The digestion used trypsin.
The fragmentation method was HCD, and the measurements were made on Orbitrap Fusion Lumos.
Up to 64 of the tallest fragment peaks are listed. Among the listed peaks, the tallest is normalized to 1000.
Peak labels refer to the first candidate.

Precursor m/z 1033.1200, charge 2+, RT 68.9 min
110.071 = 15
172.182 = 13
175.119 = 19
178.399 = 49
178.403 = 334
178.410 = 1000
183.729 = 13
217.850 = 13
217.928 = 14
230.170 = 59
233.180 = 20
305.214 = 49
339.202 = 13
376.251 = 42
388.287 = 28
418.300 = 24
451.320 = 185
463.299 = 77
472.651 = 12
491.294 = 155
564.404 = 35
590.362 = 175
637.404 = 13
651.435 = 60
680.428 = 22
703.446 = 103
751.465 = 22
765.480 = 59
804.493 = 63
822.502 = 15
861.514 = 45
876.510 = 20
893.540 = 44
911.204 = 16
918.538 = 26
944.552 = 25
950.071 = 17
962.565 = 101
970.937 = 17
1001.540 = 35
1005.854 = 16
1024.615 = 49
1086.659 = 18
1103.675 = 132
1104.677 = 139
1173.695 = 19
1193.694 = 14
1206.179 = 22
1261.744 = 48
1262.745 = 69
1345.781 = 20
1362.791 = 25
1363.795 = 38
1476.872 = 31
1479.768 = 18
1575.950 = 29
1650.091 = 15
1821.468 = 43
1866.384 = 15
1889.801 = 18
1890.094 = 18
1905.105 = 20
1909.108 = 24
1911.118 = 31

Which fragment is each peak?
| m/z | ion |
|---|---|
| 451.32 | y1 |
| 564.40 | y2 |
| 651.44 | y3 |
| 765.48 | y4 |
| 893.54 | y5 |
| 1103.68 | y7 |
| 1261.74 | y9 |
| 1362.79 | y10 |
| 491.29 | b1 |
| 590.36 | b2 |
| 703.45 | b3 |
| 804.49 | b4 |
| 861.51 | b5 |
| 962.57 | b6 |
| 876.51 | y5-NH3 |
| 944.55 | b6-H2O |
| 463.30 | a1 |
| 1024.62 | precursor-NH3++ |
| 339.20 | int(PIQ) |
| 305.21 | intact tag |
| 1104.68 | y7 M+1 |
| 1262.75 | y9 M+1 |
| 1363.80 | y10 M+1 |

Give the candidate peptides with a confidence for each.
[TMTpro]-WVLTGTPIQNSLK[TMTpro]
Conf.: secure, 99%

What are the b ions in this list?
b1, b2, b3, b4, b5 and b6.

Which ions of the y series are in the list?
y1, y2, y3, y4, y5, y7, y9 and y10.

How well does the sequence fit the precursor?
The mass error is +1.3 ppm, as the calculated m/z is 1033.1187.

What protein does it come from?
Helicase-like transcription factor (HLTF, Q14527), residues 582 to 594.